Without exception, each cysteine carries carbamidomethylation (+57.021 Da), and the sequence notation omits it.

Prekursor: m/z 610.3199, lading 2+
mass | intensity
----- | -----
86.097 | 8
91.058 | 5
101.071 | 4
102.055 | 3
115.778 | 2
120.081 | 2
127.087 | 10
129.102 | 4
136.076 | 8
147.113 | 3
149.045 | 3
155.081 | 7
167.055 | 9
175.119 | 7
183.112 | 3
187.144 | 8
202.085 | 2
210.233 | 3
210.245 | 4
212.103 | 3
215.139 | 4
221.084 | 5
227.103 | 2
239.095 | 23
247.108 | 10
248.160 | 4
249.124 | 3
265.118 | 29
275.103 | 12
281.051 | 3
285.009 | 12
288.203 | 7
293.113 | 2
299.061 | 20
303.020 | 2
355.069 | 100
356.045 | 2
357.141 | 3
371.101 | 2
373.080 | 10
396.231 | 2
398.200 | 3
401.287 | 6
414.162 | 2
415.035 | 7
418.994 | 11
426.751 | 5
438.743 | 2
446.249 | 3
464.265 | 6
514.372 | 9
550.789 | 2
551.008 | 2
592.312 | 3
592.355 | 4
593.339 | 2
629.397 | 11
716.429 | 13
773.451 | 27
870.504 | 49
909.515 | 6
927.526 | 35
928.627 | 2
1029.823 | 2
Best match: EYGPGSDLLLR
Probability correct: 0.99
Modifications: none
Formula: C54H86N14O18
Calculated mass: 1218.6245 Da
Explained intensity: 47%
Bond coverage: 9 of 10
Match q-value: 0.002
Taxon: Candidatus Nitrosocaldus
Neutral mass: 1218.625 Da
Specificity: one end was not made by the enzyme
Residues the ladder does not order: E1-Y2
Fragment assignments:
175.119	y1
288.203	y2
401.287	y3
514.372	y4
629.397	y5
716.429	y6
773.451	y7
870.504	y8
927.526	y9
464.265	y9²⁺
293.113	b2
426.751	y8-H2O²⁺
909.515	y9-H2O
275.103	b2-H2O
102.055	a1
265.118	a2
127.087	internal GP-CO
155.081	internal GP
212.103	internal GPG
357.141	internal PGSD
86.097	immonium L/I
136.076	immonium Y

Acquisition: Taxon: Candidatus Nitrosocaldus cavascurensis. Experimental condition: material: cell membrane fraction; medium: freshwater medium with 1 mM ammonium chloride and 1 mM pyruvate; setting: bioreactor batch culture at 68 °C, pH 7.0; extract: n-dodecyl-beta-D-maltoside solubilized membrane proteins, blue-native PAGE gel bands. Enzyme used for proteolysis: trypsin. The peptides were measured on Q Exactive HF. These are deconvoluted peaks, so an ion of higher charge, the precursor included, can appear at its 1+ m/z.